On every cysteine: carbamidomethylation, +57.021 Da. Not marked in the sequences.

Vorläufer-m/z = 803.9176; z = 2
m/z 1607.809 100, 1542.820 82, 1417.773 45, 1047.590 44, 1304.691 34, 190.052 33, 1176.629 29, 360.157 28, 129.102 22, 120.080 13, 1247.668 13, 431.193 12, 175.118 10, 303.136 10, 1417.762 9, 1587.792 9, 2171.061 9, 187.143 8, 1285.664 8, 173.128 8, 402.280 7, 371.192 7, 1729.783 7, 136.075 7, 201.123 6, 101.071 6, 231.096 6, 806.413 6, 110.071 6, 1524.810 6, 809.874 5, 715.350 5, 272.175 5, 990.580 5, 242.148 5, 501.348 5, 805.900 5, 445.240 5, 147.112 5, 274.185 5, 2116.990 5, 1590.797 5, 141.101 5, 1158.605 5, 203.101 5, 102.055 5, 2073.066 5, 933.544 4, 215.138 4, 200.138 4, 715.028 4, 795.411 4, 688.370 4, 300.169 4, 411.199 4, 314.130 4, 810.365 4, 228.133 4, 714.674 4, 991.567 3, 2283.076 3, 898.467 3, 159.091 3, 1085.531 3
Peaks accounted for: y(1) +R = 175.12, y(2) +V = 274.19, y(3) +K = 402.28, y(4) +V = 501.35, y(8) = 933.54, y(10) +GG = 1047.59, y(11) +E = 1176.63, y(12) +A = 1247.67, y(13) +G = 1304.69, y(14) +L = 1417.77, b(1) +(ac)-M(ox) = 190.05, b(2) +L = 303.14, b(3) +G = 360.16, b(4) +A = 431.19, internal LGA = 242.15, internal LGAE = 371.19, E immonium = 102.06, F immonium = 120.08
Assignment: (ac)-M(ox)LGAEGGEGFVVKVR
ID confidence: confident
Alternatives: none
Share of listed intensity explained: 42%; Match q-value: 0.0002; Neutral mass: 1605.821 Da; Order taken from the database: E8-V11

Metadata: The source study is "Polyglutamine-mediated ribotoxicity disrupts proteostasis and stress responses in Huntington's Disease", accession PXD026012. Species in the dataset: Homo sapiens and Mus musculus. Sample conditions: method: HCD, Orbitrap MS/MS peak list (MaxQuant). The protease here was trypsin. Processing: isotope clusters collapsed and converted to charge 1; other peaks left as measured.